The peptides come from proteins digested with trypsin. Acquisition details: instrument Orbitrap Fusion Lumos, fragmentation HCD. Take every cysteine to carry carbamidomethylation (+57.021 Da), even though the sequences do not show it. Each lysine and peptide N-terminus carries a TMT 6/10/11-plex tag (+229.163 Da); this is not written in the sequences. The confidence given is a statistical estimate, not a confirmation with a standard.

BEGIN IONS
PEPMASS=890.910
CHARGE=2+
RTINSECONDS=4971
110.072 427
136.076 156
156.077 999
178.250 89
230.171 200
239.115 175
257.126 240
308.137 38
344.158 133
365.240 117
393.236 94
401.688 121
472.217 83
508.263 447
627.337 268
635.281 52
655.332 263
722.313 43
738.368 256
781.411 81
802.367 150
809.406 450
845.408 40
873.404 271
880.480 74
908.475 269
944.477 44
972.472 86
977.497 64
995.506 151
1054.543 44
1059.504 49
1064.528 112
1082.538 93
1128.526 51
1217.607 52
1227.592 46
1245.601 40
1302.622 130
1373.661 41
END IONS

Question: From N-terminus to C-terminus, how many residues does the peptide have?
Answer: Its length is 14 residues.

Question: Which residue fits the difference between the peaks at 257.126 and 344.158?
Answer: The two peaks differ by 87.032; this matches serine (S), residue mass 87.032.

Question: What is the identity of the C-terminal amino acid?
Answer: Histidine, i.e. H.

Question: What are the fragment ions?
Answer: {"110.072": "imm H", "136.076": "imm Y", "156.077": "y1", "230.171": "whole tag", "239.115": "y2-H2O", "257.126": "y2", "344.158": "y3", "365.240": "a1", "393.236": "b1", "472.217": "y5", "508.263": "b2", "627.337": "a3", "635.281": "y6", "655.332": "b3", "722.313": "y7", "738.368": "b4-CH4SO", "802.367": "b4", "809.406": "b5-CH4SO", "845.408": "a5", "873.404": "b5", "908.475": "b6-CH4SO", "944.477": "a6", "972.472": "b6", "995.506": "b7-CH4SO", "1059.504": "b7", "1082.538": "b8-CH4SO", "1128.526": "b8-H2O", "1245.601": "b9-CH4SO", "1302.622": "b10-CH4SO", "1373.661": "b11-CH4SO"}

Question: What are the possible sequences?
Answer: {"YDFM(ox)AVSSYGASTH": 0.99}

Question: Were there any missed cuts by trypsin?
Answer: Zero.

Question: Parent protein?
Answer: Hypoxanthine phosphoribosyltransferase (Dhaf_1437, B8FNW6), residues 61 to 74.

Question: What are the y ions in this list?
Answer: y1, y2, y3, y5, y6 and y7.